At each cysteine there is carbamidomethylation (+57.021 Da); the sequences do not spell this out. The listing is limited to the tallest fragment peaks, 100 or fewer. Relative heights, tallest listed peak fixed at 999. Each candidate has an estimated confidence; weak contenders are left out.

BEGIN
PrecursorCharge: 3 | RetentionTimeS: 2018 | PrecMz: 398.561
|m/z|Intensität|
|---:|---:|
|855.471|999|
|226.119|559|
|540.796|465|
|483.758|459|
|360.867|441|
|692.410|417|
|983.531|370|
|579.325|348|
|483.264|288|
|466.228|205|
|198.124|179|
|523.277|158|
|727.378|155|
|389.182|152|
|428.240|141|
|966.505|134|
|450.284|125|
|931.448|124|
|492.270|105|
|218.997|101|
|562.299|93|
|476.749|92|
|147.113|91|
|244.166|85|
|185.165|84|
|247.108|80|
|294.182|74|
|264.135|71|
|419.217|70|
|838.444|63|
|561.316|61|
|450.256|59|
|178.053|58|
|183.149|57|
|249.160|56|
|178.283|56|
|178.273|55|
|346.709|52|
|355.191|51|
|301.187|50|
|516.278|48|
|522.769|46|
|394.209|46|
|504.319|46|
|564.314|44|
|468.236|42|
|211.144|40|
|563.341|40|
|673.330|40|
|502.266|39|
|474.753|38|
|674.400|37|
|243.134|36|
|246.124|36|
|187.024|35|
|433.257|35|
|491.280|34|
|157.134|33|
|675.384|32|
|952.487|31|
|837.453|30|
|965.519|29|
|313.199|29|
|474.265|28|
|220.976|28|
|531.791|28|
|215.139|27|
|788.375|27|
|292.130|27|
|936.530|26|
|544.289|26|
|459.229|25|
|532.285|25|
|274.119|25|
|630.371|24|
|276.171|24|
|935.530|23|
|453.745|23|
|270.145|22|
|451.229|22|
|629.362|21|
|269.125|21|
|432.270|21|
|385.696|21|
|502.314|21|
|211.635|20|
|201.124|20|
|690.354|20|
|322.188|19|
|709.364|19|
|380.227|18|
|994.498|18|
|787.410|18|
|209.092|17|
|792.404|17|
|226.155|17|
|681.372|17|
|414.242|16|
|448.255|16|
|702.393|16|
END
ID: LPQYLERFK [0.99]
Modified residues: none | Elemental formula: C57H88N14O14 | Calculated monoisotopic mass: 1192.6604 Da | Bond coverage: 8 of 8 | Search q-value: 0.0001 | Source protein: Small ribosomal subunit protein mS27 (MRPS27, Q92552) | Location: 327-335 | Observed mass: 1192.661 Da
Fragment annotation: 147.113: y_1; 294.182: y_2; 450.284: y_3; 579.325: y_4; 692.410: y_5; 346.709: y_5++; 855.471: y_6; 428.240: y_6++; 983.531: y_7; 492.270: y_7++; 540.796: y_8++; 360.867: y_8+++; 211.144: b_2; 502.266: b_4; 276.171: y_2-H2O; 432.270: y_3-H2O; 433.257: y_3-NH3; 561.316: y_4-H2O; 562.299: y_4-NH3; 674.400: y_5-H2O; 675.384: y_5-NH3; 838.444: y_6-NH3; 965.519: y_7-H2O; 966.505: y_7-NH3; 483.264: y_7-H2O++; 483.758: y_7-NH3++; 531.791: y_8-H2O++; 532.285: y_8-NH3++; 183.149: a_2; 198.124: internal PQ-CO; 215.139: internal LE-CO; 226.119: internal PQ; 243.134: internal LE; 264.135: internal QY-CO; 292.130: internal QY; 389.182: internal PQY; 787.410: internal PQYLER

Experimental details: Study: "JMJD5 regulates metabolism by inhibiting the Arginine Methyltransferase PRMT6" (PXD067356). The study's record names Homo sapiens and Mus musculus. The sample: genotype: JMJD5 wild type. Peptides were generated by digestion with trypsin. The spectra come from Orbitrap Fusion Lumos, and fragmentation was by HCD.